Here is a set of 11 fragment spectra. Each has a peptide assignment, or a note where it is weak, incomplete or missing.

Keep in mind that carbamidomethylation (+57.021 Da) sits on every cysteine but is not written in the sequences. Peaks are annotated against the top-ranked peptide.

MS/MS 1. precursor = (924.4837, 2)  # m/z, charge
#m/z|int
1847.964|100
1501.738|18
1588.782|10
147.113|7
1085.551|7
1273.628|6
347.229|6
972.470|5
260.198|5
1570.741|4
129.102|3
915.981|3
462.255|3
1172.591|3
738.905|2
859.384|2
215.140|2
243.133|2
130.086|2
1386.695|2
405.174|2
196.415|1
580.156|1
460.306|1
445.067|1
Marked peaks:
147.113,y1
260.198,y2
347.229,y3
462.255,y4
738.905,y13++
243.133,b2
859.384,b7
972.470,b8
1085.551,b9
1172.591,b10
1273.628,b11
1386.695,b12
1501.738,b13
1588.782,b14
129.102,y1-H2O
130.086,y1-NH3
1570.741,b14-H2O
215.140,a2
915.981,precursor-NH3++
1847.964,precursor
Leading candidate: IEEERDSLLSTLDSIK, secure

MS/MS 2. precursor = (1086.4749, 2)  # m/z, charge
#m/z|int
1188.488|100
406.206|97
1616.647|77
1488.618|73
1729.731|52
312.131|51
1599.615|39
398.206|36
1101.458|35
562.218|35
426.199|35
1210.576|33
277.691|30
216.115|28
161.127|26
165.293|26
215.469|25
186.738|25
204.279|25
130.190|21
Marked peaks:
406.206,y4
1188.488,y11
1616.647,y15
1729.731,y16
1599.615,y15-NH3
312.131,b3-H2O
426.199,b4-NH3
Leading candidate: QNSIIQGNESSESYNDGSSR, probable

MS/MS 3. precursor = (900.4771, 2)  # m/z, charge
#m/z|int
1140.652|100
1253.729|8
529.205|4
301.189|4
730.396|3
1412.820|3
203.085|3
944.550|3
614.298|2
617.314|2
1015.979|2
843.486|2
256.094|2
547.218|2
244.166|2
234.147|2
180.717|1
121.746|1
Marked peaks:
617.314,y5
730.396,y6
843.486,y7
944.550,y8
1140.652,y10
1253.729,y11
203.085,b2
547.218,b6
529.205,b6-H2O
Leading candidate: MAADGTIPVTLIASFHR, probable

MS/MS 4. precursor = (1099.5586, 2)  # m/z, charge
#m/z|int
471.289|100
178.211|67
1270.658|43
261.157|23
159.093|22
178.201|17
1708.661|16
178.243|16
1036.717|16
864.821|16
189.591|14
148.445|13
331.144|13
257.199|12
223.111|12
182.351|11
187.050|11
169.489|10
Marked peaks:
261.157,y2
471.289,y4
1270.658,y13
159.093,imm(W)
Leading candidate: LGWSEGQGLGAEGSGIVEPINK, uncertain

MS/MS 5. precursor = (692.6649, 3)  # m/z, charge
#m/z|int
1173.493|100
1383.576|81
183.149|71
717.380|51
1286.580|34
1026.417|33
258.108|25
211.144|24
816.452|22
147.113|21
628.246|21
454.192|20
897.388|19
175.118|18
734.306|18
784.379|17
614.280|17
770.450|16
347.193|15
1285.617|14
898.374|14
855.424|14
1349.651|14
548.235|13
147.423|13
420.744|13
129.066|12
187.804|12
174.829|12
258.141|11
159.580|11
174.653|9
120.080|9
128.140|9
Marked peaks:
147.113,y1
347.193,y3
717.380,y6
816.452,y7
1349.651,y12
258.108,b2
614.280,b6
784.379,b8
855.424,b9
258.141,y2-H2O
454.192,b4-H2O
Leading candidate: EQVDAALGAEEM(ox)VEQLAEK, secure

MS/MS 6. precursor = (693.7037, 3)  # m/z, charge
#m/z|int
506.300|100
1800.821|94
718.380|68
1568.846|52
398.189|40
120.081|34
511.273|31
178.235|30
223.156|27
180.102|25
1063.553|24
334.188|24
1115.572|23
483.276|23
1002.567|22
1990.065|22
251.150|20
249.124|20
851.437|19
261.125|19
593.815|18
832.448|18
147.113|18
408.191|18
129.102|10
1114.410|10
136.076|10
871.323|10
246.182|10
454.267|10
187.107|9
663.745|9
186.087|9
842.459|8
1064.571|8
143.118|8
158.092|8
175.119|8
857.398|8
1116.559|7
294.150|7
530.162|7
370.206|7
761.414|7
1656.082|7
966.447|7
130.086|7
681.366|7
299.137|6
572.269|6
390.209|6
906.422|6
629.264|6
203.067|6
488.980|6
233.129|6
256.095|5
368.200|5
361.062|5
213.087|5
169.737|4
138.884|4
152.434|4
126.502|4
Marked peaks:
147.113,y1
246.182,y2
506.300,y4
718.380,y6
1115.572,y10
1568.846,y14
261.125,b2
398.189,b3
511.273,b4
681.366,b12++
129.102,y1-H2O
130.086,y1-NH3
832.448,y15-H2O++
334.188,b3-CH4SO
233.129,a2
483.276,a4
299.137,int PSN
454.267,int PLKD
136.076,imm(Y)
Leading candidate: IM(ox)HIPLKDPSNVPDPYVK, probable

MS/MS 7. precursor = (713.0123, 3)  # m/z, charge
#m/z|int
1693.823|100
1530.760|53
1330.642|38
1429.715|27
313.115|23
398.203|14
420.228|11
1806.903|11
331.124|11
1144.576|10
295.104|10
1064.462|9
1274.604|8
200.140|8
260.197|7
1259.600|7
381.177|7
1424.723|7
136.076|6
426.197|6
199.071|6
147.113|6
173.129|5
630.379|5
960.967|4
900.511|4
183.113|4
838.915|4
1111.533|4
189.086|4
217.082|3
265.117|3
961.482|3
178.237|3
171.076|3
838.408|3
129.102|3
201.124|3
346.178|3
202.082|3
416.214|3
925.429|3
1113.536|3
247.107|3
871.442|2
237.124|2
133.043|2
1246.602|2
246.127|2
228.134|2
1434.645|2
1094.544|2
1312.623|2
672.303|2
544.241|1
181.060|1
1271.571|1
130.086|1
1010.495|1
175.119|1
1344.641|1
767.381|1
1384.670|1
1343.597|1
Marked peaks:
147.113,y1
260.197,y2
420.228,y3
900.511,y7
1144.576,y9
1259.600,y10
1330.642,y11
1429.715,y12
1530.760,y13
1693.823,y14
1806.903,y15
217.082,b2
331.124,b3
129.102,y1-H2O
130.086,y1-NH3
1312.623,y11-H2O
838.408,y14-H2O++
199.071,b2-H2O
313.115,b3-H2O
426.197,b4-H2O
189.086,a2
173.129,int TV-CO
183.113,int TV-H2O
200.140,int NI-CO
201.124,int TV
202.082,int SN
228.134,int NI
237.124,int YT-CO
247.107,int YT-H2O
265.117,int YT
133.043,imm(C(cam))
136.076,imm(Y)
838.915,y14-H2O++ isotope
Leading candidate: ESNIYTVADEDRNPLCLK, secure

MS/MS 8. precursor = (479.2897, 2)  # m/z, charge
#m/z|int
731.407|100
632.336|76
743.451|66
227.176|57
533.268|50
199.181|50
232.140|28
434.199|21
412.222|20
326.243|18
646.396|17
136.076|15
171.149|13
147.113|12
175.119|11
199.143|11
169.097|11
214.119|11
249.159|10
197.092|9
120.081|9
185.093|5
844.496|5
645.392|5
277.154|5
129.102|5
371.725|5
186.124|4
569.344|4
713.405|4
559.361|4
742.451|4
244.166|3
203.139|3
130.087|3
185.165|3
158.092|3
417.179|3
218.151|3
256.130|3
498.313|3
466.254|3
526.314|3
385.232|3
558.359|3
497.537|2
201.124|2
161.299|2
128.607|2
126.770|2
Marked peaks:
175.119,y1
232.140,y2
434.199,y4
533.268,y5
632.336,y6
731.407,y7
844.496,y8
227.176,b2
326.243,b3
158.092,y1-NH3
199.181,a2
171.149,int VV-CO
199.143,int VV
Leading candidate: LLVVVSDGR, secure

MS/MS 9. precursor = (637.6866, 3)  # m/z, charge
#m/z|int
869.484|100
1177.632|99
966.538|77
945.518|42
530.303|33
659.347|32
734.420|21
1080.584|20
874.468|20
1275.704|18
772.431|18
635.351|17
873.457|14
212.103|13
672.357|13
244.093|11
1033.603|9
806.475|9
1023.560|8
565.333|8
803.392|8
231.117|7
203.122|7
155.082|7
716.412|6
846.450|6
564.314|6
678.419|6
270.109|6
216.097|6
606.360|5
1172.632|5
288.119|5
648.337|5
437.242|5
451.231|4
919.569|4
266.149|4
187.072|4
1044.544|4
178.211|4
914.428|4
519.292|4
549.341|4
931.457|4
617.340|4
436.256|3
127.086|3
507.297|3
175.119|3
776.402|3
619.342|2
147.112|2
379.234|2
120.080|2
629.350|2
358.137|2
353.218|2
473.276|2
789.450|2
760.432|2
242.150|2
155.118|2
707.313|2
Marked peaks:
175.119,y1
530.303,y6
659.347,y7
772.431,y8
869.484,y9
966.538,y10
1023.560,y11
1080.584,y12
1177.632,y13
451.231,b6
564.314,b7
635.351,b8
734.420,b9
945.518,b12
617.340,b8-H2O
716.412,b9-H2O
127.086,int GP-CO
155.082,int GP
187.072,int EG
212.103,int PGG
242.150,int AGL
244.093,int EGG
266.149,int PPA
353.218,int PALA
379.234,int PPAL
437.242,int PPLE
519.292,int PGGPPL
549.341,int PPALAV
Leading candidate: GAGPPALAVPGGPPLEGGAGLR, secure

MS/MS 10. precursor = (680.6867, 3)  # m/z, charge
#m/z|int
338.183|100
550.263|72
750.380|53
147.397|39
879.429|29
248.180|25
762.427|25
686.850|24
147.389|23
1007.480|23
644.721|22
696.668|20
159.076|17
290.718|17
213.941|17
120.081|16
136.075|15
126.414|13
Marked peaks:
338.183,y2
550.263,y4
750.380,y6
879.429,y7
1007.480,y8
159.076,b2
120.081,imm(F)
136.075,imm(Y)
Leading candidate: ASPFLLQYIQESIPDYR, probable

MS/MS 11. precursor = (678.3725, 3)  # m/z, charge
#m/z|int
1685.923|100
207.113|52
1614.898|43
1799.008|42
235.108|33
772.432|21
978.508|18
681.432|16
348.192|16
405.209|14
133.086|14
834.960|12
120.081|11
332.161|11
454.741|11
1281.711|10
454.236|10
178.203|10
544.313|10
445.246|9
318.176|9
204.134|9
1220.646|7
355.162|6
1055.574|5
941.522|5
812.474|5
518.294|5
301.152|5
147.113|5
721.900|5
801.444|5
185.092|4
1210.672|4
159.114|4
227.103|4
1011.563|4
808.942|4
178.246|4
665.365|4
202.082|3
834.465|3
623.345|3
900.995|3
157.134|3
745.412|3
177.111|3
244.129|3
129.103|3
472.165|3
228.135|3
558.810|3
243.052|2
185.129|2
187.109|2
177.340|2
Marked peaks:
147.113,y1
204.134,y2
318.176,y3
405.209,y4
518.294,y5
745.412,y7
665.365,y12++
721.900,y13++
772.432,y14++
1614.898,y15
1685.923,y16
1799.008,y17
235.108,b2
348.192,b3
129.103,y1-H2O
187.109,y2-NH3
301.152,y3-NH3
941.522,y9-H2O
834.465,y16-H2O++
834.960,y16-NH3++
207.113,a2
157.134,int IA-CO
185.129,int IA
202.082,int SN
228.135,int NL
244.129,int AAT
120.081,imm(F)
Leading candidate: SFIAATIVDRDVNLLSNGK, secure

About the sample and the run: The study covers Spodoptera frugiperda and Trichoplusia ni. Protease for the digest: trypsin. The peak lists were processed by MaxQuant, which moves fragments of known charge to their 1+ m/z.